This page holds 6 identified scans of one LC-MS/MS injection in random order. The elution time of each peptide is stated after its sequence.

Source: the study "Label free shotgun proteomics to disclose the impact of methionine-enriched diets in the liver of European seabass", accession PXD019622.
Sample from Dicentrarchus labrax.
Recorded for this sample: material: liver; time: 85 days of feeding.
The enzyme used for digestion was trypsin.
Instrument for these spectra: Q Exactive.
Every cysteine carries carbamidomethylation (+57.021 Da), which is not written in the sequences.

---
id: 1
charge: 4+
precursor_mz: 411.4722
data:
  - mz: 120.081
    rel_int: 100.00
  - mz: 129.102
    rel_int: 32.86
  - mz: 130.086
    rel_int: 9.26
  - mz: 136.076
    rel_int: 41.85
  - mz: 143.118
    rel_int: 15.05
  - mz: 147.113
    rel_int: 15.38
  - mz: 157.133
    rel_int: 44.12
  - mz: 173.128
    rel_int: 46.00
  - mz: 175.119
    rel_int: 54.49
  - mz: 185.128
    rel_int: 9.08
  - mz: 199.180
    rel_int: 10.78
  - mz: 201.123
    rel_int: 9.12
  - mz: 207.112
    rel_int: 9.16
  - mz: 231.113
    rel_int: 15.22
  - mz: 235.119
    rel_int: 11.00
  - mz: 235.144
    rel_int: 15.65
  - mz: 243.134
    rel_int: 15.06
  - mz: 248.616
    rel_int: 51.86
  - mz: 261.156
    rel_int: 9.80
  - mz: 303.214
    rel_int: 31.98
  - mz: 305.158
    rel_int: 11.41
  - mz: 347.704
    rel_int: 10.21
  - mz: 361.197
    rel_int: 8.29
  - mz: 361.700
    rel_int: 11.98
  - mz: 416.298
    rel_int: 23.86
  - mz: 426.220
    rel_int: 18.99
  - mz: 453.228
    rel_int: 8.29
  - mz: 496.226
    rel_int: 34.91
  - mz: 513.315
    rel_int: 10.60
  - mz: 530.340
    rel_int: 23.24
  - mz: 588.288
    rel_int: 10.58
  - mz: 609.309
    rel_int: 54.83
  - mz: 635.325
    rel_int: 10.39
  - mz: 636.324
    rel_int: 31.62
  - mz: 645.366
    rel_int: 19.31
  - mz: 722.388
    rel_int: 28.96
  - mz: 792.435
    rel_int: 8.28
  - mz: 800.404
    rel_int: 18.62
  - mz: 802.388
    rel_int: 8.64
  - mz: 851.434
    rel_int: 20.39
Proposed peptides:
1. HRSDLIEFDNLKR (0.99)
Labelled peaks: 120.081 -> imm. F; 175.119 -> y1; 243.134 -> int IE; 248.616 -> b4²⁺; 303.214 -> y2; 305.158 -> b5²⁺; 361.700 -> b6²⁺; 416.298 -> y3; 426.220 -> b7²⁺; 496.226 -> b4; 513.315 -> y4-NH3; 530.340 -> y4; 609.309 -> b5; 645.366 -> y5; 722.388 -> b6; 792.435 -> y6; 851.434 -> b7
tR = 41.5 min

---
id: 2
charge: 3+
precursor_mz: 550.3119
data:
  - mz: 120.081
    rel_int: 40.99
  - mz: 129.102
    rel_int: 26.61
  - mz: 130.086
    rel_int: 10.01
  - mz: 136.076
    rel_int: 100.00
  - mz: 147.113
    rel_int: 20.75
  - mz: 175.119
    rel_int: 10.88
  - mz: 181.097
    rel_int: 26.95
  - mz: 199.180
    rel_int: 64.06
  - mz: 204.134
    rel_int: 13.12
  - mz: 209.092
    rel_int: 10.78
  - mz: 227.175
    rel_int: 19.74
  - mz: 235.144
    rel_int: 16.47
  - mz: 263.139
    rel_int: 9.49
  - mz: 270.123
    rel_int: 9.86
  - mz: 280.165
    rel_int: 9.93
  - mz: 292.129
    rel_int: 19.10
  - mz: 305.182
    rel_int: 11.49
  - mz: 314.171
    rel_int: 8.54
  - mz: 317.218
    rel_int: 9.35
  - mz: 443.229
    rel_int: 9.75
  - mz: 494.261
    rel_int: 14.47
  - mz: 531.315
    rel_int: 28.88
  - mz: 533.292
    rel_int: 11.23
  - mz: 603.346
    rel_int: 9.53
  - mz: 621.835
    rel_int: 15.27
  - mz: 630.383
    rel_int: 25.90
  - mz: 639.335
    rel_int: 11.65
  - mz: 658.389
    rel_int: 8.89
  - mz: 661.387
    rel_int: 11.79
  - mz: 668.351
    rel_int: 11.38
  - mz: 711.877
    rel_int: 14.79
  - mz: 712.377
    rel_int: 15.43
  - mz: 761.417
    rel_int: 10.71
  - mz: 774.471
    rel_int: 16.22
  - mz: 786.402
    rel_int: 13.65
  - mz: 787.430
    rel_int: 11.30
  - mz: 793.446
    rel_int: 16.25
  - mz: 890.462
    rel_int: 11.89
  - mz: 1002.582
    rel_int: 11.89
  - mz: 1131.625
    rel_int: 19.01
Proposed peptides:
1. LLYQEEVLKDITGK (0.99)
Labelled peaks: 129.102 -> y1-H2O; 130.086 -> y1-NH3; 136.076 -> imm. Y; 147.113 -> y1; 199.180 -> a2; 204.134 -> y2; 227.175 -> b2; 292.129 -> int YQ; 305.182 -> y3; 533.292 -> y5; 621.835 -> y11-NH3²⁺; 661.387 -> y6; 711.877 -> y12²⁺; 712.377 -> y12²⁺ M+1; 774.471 -> y7; 1002.582 -> y9; 1131.625 -> y10
tR = 101.9 min

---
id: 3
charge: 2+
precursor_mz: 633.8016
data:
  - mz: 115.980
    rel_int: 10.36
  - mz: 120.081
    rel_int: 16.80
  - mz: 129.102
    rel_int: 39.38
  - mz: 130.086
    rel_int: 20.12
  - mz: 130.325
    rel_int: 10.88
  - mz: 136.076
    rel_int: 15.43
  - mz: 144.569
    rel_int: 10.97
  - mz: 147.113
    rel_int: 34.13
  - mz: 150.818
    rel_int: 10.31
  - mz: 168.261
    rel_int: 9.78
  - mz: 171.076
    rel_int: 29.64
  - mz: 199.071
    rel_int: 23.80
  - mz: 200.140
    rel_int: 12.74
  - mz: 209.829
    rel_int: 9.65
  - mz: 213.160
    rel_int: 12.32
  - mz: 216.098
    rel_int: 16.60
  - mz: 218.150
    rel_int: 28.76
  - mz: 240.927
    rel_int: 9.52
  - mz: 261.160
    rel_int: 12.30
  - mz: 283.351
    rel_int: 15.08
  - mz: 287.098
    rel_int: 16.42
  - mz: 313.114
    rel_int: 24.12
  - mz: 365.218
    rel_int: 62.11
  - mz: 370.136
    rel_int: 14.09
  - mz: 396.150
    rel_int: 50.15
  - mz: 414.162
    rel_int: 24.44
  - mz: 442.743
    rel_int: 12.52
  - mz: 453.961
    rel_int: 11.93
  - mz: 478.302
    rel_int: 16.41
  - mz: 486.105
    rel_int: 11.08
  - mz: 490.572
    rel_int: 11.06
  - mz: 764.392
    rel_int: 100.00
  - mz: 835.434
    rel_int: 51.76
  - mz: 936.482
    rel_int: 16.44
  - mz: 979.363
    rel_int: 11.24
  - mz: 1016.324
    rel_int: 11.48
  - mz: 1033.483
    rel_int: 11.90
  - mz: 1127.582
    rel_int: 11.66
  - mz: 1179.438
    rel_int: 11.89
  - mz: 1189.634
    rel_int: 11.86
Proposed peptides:
1. ESNTAGNDIFAK (0.99)
Labelled peaks: 120.081 -> imm. F; 129.102 -> y1-H2O; 130.086 -> y1-NH3; 147.113 -> y1; 199.071 -> b2-H2O; 200.140 -> y2-H2O; 216.098 -> int NT; 218.150 -> y2; 261.160 -> int IF; 287.098 -> int GND; 313.114 -> b3-H2O; 365.218 -> y3; 414.162 -> b4-H2O; 478.302 -> y4; 764.392 -> y7; 835.434 -> y8; 936.482 -> y9
tR = 41.1 min

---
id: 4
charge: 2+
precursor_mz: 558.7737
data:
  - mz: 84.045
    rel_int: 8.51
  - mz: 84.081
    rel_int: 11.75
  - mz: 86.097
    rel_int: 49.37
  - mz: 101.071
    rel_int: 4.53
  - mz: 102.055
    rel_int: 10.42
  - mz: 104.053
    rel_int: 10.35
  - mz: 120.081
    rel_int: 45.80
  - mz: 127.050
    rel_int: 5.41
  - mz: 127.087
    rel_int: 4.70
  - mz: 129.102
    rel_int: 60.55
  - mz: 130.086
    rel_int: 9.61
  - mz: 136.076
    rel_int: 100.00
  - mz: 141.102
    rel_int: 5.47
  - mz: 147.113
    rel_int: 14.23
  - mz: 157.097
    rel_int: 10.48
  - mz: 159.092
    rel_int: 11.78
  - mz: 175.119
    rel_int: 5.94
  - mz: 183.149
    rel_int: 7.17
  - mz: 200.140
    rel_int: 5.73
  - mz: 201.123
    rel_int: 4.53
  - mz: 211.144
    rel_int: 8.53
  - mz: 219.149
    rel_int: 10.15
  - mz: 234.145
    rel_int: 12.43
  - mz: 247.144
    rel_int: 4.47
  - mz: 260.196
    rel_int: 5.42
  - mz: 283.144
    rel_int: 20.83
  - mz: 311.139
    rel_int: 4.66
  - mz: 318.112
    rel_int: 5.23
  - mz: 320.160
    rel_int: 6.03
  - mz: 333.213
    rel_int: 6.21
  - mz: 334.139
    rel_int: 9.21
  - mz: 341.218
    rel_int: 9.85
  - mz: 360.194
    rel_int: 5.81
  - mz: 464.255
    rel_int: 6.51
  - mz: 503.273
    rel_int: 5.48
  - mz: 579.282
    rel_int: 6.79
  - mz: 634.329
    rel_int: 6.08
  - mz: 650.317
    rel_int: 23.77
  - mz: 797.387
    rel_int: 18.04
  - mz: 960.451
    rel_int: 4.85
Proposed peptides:
1. GVYFADMVSK (0.99)
Labelled peaks: 84.081 -> imm. K-NH3; 104.053 -> imm. M; 120.081 -> imm. F; 129.102 -> a2; 130.086 -> y1-NH3; 136.076 -> imm. Y; 147.113 -> y1; 157.097 -> b2; 234.145 -> y2; 283.144 -> int YF-CO; 311.139 -> int YF; 318.112 -> int ADM; 320.160 -> b3; 333.213 -> y3; 334.139 -> int FAD; 464.255 -> y4; 579.282 -> y5; 650.317 -> y6; 797.387 -> y7; 960.451 -> y8
tR = 79.4 min

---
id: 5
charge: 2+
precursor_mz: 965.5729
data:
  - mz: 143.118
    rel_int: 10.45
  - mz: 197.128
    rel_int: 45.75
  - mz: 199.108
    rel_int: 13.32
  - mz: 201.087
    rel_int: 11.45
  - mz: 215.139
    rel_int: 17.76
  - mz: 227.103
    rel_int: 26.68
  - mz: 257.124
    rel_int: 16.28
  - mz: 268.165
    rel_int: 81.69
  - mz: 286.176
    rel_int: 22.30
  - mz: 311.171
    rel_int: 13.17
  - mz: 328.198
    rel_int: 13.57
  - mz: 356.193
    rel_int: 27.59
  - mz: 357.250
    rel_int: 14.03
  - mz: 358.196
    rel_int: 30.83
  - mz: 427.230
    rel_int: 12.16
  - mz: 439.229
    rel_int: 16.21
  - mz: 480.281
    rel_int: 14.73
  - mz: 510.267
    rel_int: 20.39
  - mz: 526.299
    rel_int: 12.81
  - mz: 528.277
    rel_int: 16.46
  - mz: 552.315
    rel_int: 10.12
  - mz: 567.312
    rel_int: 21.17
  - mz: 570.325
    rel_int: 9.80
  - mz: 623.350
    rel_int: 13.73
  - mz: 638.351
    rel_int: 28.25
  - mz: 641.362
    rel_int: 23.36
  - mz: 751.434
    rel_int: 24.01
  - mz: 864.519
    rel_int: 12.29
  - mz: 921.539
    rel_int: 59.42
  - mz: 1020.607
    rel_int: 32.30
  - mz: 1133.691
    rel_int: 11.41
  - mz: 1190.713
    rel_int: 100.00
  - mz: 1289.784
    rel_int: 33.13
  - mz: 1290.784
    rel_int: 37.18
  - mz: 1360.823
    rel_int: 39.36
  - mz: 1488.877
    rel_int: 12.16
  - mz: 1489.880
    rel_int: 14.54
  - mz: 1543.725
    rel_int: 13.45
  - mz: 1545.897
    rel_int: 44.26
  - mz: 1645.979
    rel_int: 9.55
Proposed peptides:
1. ITAVGGAAVGLVGLLASSFVK (0.99)
Labelled peaks: 197.128 -> b2-H2O; 215.139 -> b2; 257.124 -> int GGAA; 268.165 -> b3-H2O; 286.176 -> b3; 480.281 -> y4; 552.315 -> b7-H2O; 567.312 -> y5; 570.325 -> b7; 623.350 -> b8-H2O; 638.351 -> y6; 641.362 -> b8; 751.434 -> y7; 864.519 -> y8; 921.539 -> y9; 1020.607 -> y10; 1133.691 -> y11; 1190.713 -> y12; 1289.784 -> y13; 1290.784 -> y13 M+1; 1360.823 -> y14; 1488.877 -> y16; 1489.880 -> y16 M+1; 1545.897 -> y17
tR = 149.5 min

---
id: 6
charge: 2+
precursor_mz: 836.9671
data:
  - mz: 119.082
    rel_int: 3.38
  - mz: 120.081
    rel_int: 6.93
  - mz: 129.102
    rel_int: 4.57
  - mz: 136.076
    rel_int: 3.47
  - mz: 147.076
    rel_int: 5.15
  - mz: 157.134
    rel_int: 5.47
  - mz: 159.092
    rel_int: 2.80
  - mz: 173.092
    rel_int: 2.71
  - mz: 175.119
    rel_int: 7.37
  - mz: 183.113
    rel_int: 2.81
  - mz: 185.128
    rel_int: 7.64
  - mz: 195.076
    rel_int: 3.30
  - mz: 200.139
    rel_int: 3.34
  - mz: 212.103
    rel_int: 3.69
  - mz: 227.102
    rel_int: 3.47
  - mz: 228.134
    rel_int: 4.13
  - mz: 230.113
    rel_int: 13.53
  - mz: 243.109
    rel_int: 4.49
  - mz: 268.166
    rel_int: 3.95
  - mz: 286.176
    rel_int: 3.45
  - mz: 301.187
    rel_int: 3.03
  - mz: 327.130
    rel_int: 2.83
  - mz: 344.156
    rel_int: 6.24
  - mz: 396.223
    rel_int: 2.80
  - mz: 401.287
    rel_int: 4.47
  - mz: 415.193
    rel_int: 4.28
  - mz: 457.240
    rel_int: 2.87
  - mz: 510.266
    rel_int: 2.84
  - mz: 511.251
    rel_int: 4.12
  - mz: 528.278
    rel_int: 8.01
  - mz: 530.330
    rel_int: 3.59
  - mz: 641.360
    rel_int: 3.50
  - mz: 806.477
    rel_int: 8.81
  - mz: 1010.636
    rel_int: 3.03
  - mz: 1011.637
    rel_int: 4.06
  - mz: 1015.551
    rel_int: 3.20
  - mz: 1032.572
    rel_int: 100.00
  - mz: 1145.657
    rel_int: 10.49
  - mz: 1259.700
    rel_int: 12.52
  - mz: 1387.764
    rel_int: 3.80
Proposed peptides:
1. IATQNLPEYLELLR (0.99)
Labelled peaks: 136.076 -> imm. Y; 157.134 -> a2; 173.092 -> int AT; 175.119 -> y1; 185.128 -> b2; 200.139 -> int NL-CO; 212.103 -> int TQ-H2O; 227.102 -> int PE; 228.134 -> int NL; 230.113 -> int TQ; 243.109 -> int QN; 268.166 -> b3-H2O; 286.176 -> b3; 344.156 -> int TQN; 396.223 -> b4-H2O; 401.287 -> y3; 415.193 -> int ATQN; 457.240 -> int TQNL; 510.266 -> b5-H2O; 511.251 -> b5-NH3; 528.278 -> b5; 530.330 -> y4; 641.360 -> b6; 806.477 -> y6; 1015.551 -> y8-NH3; 1032.572 -> y8; 1145.657 -> y9; 1259.700 -> y10; 1387.764 -> y11
tR = 131.9 min